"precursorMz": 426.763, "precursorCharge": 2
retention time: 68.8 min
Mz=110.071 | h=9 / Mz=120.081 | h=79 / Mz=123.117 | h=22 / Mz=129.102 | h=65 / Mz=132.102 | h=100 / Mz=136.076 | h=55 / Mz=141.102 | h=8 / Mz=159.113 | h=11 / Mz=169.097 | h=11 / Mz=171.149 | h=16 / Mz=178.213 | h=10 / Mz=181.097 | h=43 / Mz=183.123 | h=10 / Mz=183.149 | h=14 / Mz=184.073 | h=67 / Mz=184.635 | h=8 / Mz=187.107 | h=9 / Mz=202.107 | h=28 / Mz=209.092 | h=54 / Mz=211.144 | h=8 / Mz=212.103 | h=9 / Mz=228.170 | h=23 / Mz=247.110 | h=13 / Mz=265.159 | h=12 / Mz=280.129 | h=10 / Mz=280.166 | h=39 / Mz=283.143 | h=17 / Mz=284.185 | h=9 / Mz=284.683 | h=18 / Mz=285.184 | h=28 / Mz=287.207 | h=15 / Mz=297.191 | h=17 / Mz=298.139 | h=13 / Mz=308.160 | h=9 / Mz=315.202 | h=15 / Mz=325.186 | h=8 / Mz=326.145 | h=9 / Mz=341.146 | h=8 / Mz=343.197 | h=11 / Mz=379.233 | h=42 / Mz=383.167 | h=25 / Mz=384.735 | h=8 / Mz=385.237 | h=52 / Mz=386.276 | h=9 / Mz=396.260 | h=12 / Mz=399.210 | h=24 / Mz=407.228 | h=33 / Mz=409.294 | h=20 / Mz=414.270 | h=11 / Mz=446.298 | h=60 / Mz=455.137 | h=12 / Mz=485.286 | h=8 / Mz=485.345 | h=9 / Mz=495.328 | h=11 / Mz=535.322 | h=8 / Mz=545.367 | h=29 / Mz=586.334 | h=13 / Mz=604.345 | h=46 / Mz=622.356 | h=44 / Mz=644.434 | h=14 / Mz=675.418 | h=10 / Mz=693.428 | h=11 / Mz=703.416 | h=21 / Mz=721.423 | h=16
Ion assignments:
ion	m/z
y1+	132.102
y4+	446.298
b2+	209.092
b6-H2O+	604.345
b6+	622.356
a2+	181.097
a4+	379.233
a3+	280.166
b4+	407.228
y5+	545.367
b7-H2O+	703.416
VKS-H2O internal	297.191
b7+	721.423
VKS internal	315.202
y6+	644.434
VVKS internal	414.270
a7+	693.428
b3+	308.160
b5+	535.322
Match: (pyro)-QPVVKSVL (99%)
Modifications: cyclisation to pyroglutamate on the N-terminus | Formula: C40H69N9O11 | Intensity explained: 42% | Bond coverage: 6 of 7 | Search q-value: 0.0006 | Organism: Homo sapiens | Neutral mass: 851.511 Da

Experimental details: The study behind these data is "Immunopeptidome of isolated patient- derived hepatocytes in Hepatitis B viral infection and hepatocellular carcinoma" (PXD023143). Sampled organism(s): Homo sapiens. No protease was added before measurement. The spectra come from Orbitrap Fusion Lumos, and fragmentation was by HCD.